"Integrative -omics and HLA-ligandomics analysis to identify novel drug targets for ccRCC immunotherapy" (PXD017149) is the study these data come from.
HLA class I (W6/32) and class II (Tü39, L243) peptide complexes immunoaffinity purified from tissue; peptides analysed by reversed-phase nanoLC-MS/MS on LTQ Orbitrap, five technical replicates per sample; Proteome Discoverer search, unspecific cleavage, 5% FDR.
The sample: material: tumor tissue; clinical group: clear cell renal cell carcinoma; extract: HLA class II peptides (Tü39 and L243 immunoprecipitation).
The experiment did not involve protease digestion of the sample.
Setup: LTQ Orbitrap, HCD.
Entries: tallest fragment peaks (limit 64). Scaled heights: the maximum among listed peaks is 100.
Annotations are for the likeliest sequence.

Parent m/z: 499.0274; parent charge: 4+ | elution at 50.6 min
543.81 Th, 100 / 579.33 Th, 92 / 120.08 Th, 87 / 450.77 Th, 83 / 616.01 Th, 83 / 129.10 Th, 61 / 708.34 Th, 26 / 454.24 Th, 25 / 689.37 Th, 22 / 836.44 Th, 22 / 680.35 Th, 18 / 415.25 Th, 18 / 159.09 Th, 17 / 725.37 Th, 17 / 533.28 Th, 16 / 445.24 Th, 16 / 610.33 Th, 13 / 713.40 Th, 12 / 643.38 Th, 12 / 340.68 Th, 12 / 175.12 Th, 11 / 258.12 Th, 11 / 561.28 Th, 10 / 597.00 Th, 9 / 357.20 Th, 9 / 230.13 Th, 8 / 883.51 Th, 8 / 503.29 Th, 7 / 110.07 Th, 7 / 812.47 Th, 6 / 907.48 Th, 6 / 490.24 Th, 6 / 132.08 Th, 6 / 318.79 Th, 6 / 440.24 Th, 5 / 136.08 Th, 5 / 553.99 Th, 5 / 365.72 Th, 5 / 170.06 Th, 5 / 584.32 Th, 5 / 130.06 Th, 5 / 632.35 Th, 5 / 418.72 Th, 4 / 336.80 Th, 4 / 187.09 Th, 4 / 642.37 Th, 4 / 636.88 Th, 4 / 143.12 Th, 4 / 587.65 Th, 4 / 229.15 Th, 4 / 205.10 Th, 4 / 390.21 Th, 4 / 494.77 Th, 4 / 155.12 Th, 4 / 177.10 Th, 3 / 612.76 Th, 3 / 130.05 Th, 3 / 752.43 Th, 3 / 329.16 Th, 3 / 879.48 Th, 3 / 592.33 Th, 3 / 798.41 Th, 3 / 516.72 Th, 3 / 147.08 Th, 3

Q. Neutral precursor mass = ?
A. Mass (neutral) 1992.080 Da, computed as (m/z − 1.00728) × 4.

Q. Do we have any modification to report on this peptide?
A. The answer is no.

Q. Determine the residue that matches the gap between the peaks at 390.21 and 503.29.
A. Delta = 113.08; match: leucine or isoleucine (L/I) (residue mass 113.08).

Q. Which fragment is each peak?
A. 175.12: y1 | 390.21: y3 | 503.29: y4 | 365.72: y6^2 | 415.25: y7^2 | 450.77: y8^2 | 543.81: y9^2 | 579.33: y10^2 | 643.38: y11^2 | 752.43: y13^2 | 553.99: y14^3 | 597.00: y15^3 | 616.01: y16^3 | 205.10: b2 | 490.24: b4 | 561.28: b5 | 708.34: b6 | 836.44: b7 | 418.72: b7^2 | 907.48: b8 | 454.24: b8^2 | 642.37: y5-NH3 | 713.40: y6-NH3 | 812.47: y7-NH3 | 883.51: y8-NH3 | 187.09: b2-H2O | 445.24: b8-H2O^2 | 177.10: a2 | 533.28: a5 | 680.35: a6 | 879.48: a8 | 494.77: precursor-NH3^4 | 230.13: AW-CO internal | 258.12: AW internal | 329.16: AWA internal | 120.08: Imm-F | 159.09: Imm-W

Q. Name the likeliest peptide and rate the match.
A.
* FGERAFKAWAVARLSQR, firm, 99%

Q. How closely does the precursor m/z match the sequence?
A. Calculated m/z 499.0274 implies an error of -0.1 ppm.

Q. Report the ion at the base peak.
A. At m/z 543.81: y9^2, corresponding to the last 9 residues (WAVARLSQR), charge 2+.

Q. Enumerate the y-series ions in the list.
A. y1, y3, y4, y6, y7, y8, y9, y10, y11, y13, y14, y15 and y16.

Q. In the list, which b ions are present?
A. b2, b4, b5, b6, b7 and b8.